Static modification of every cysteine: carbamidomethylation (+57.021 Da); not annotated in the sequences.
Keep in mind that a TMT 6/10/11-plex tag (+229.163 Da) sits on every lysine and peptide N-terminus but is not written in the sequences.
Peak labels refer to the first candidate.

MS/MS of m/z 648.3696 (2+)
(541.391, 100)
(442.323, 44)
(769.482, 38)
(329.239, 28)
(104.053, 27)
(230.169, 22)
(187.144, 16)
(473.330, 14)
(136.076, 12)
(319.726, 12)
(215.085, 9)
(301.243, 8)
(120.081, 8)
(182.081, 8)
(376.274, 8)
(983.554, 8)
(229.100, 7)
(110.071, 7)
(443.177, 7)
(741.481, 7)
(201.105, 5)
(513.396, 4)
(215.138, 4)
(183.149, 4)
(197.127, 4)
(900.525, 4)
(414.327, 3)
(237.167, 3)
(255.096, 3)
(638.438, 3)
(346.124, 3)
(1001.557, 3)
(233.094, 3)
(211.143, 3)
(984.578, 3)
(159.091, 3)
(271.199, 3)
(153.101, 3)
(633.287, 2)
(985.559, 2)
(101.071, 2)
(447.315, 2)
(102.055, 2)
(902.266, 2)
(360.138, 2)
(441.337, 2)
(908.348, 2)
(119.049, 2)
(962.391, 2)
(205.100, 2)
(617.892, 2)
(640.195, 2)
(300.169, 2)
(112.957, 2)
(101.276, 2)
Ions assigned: 182.081 [y1], 329.239 [b1], 442.323 [b2], 541.391 [b3], 638.438 [b4], 769.482 [b5], 900.525 [b6], 983.554 [b7-H2O], 301.243 [a1], 414.327 [a2], 513.396 [a3], 187.144 [int. TL-CO], 197.127 [int. VP], 201.105 [int. PM-CO], 205.100 [int. MT-CO], 215.085 [int. MT-H2O], 215.138 [int. TL], 229.100 [int. PM], 233.094 [int. MT], 360.138 [int. PMM], 104.053 [imm M], 136.076 [imm Y], 230.169 [cleaved tag]
Assignment: VIVPMMTLY - 99%
Modified residues: only the fixed ones; Error: +1.1 ppm; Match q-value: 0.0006; Precursor neutral mass: 1294.725 Da; Peptide ends: one end was not made by the enzyme; Order taken from the database: T7-L8

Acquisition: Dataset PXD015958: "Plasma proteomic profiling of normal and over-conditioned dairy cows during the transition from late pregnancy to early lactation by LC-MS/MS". In terms of species, the sample is from Bos taurus. Experimental condition: strain: Holstein; material: blood plasma. Cleaved with trypsin. The mass spectrometer used for acquisition was Q Exactive Plus.